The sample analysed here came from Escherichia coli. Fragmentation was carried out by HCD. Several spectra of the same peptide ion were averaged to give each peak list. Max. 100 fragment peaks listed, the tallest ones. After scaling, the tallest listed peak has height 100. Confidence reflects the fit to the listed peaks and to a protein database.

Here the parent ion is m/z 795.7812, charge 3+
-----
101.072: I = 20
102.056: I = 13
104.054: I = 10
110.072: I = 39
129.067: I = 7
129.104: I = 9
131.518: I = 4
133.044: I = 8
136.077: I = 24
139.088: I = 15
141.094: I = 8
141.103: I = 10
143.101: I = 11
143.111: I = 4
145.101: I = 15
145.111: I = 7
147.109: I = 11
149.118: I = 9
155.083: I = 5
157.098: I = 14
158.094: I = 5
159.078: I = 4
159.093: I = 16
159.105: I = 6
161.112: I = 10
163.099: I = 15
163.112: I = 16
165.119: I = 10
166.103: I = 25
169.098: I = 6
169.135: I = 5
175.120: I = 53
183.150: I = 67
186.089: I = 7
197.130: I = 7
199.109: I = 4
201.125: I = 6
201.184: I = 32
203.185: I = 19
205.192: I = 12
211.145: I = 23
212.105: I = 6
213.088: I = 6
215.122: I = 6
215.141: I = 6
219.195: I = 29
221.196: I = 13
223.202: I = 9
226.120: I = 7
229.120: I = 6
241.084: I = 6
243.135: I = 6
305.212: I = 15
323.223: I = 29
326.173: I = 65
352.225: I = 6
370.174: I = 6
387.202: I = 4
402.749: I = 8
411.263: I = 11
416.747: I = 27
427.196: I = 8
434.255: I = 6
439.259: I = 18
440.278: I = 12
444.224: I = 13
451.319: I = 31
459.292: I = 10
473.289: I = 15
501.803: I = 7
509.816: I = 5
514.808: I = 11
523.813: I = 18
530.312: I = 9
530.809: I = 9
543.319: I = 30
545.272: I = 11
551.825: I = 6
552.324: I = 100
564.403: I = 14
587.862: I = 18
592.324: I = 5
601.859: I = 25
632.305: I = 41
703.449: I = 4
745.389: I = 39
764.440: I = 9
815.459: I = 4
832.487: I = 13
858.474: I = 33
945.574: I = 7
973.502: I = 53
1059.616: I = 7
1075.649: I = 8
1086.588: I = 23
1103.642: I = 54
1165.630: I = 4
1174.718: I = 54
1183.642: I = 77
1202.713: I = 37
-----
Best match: [iTRAQ8plex]-RIEELTGVPIDIISTGPDR (99%)
PTMs: an iTRAQ 8-plex tag on the N-terminus
Elemental formula: C97[13C]7H177N28[15N]O34
Calculated monoisotopic mass: 2384.3218 Da
Share of listed intensity explained: 63%
Protein match: Adenylosuccinate synthetase (purA, P0A7D4)
Protein positions: 402-420
Species: Escherichia coli
Peak identities: 552.324: b(7)(2+), 1183.642: y(11), 183.150: int. PI-28, 326.173: int. PID, 1103.642: b(7), 1174.718: a(8), 175.120: y(1), 973.502: y(9), 632.305: y(6), 745.389: y(7), 1202.713: b(8), 858.474: y(8), 543.319: b(7)-18(2+), 416.747: b(4)(2+), 601.859: b(8)(2+), 1086.588: y(10), 211.145: int. PI, 439.259: int. PIDI, 523.813: b(6)(2+), 473.289: b(5)(2+), 305.212: tag ion, 157.098: int. GV, 102.056: imm E, 444.224: y(4), 832.487: b(4), 514.808: b(6)-18(2+), 545.272: y(5), 129.104: int. GV-28, 764.440: b(11)(2+), 427.196: y(4)-17, 1075.649: a(7), 197.130: int. VP, 945.574: b(5), 201.125: int. IS, 215.141: int. LT, 213.088: int. PD, 370.174: y(3)-17, 352.225: b(3)(2+), 229.120: int. ID, 243.135: int. IE, 158.094: y(1)-17, 592.324: y(11)(2+), 169.135: int. VP-28, 155.083: int. GP, 1165.630: y(11)-18, 159.078: int. TG, 387.202: y(3), 815.459: b(4)-17, 703.449: b(3)